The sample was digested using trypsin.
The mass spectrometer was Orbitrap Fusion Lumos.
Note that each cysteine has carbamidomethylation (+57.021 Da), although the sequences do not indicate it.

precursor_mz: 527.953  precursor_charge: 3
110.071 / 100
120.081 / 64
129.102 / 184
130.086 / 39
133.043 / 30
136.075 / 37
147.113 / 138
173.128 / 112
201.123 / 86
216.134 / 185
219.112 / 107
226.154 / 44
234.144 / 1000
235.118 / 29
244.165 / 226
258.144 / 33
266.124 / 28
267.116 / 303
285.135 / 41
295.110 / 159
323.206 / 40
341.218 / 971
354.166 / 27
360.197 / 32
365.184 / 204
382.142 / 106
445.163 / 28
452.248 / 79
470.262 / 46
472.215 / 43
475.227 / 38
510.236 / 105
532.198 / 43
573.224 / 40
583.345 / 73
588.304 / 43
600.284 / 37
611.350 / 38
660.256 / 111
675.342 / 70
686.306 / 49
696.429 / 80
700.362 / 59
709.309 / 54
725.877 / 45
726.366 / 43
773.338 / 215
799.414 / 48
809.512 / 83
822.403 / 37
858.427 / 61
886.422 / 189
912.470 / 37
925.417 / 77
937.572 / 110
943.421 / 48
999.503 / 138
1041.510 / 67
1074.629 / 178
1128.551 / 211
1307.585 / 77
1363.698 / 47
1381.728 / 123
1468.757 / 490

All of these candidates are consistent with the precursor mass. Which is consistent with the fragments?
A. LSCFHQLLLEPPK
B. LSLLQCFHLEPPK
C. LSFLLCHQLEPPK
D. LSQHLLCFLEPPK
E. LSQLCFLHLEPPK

A fits best. Matching b and y ions: 16 for A, 9 for B, 9 for C, 9 for D and 9 for E.

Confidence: near certain
Matched peaks: 110.071 [Imm-H], 120.081 [Imm-F], 129.102 [y1-H2O], 130.086 [y1-NH3], 133.043 [Imm-C(cam)], 147.113 [y1], 173.128 [a2], 201.123 [b2], 226.154 [y2-H2O], 244.165 [y2], 266.124 [internal-HQ], 285.135 [internal-FH], 323.206 [y3-H2O], 341.218 [y3], 445.163 [internal-CFH], 452.248 [y4-H2O], 470.262 [y4], 532.198 [internal-SCFH], 573.224 [internal-CFHQ], 583.345 [y5], 611.350 [y10++], 696.429 [y6], 725.877 [y12-H2O++], 726.366 [y12-NH3++], 773.338 [b6], 809.512 [y7], 858.427 [a7], 886.422 [b7], 937.572 [y8], 999.503 [b8], 1074.629 [y9], 1381.728 [y11], 1468.757 [y12]